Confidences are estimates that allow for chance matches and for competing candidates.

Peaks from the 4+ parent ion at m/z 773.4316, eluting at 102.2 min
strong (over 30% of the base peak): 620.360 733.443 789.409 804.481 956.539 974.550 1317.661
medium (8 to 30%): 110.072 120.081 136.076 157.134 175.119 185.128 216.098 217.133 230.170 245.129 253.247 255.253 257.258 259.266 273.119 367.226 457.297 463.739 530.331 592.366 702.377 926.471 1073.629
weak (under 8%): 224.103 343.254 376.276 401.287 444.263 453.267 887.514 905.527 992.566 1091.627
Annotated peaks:
y1: 175.119
y3: 401.287
y4: 530.331
y6: 702.377
y7: 789.409
y8: 926.471
y8 2+: 463.739
y11: 1317.661
b1: 343.254
b2: 457.297
b3: 620.360
b4: 733.443
b5: 804.481
b6: 905.527
b7: 992.566
b8: 1091.627
b6-H2O: 887.514
b7-H2O: 974.550
b8-H2O: 1073.629
a3: 592.366
LA-CO internal: 157.134
LA internal: 185.128
SQ internal: 216.098
PF-CO internal: 217.133
PF internal: 245.129
SQG internal: 273.119
immonium H: 110.072
immonium F: 120.081
immonium Y: 136.076
cleaved tag: 230.170
Best candidate: [TMT6plex]-INYLATSVIALSQGIPFFHSGDEILR
Confidence in the match: 99%
PTMs: a TMT 6/10/11-plex tag on the N-terminus
Chemical formula: C140[13C]4H225N34[15N]O40
Monoisotopic mass: 3089.6753 Da
Bonds covered: 15 of 25
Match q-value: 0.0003
Organism: Pisum sativum
Precursor neutral mass: 3089.697 Da
Order taken from the database: I9-I15, P16-F18, G21-D22

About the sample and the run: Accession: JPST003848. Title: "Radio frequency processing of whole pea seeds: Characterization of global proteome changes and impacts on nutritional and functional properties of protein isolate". The sample is from Lathyrus oleraceus subsp. oleraceus. Enzymatic digestion was performed using trypsin. Measured on Q Exactive.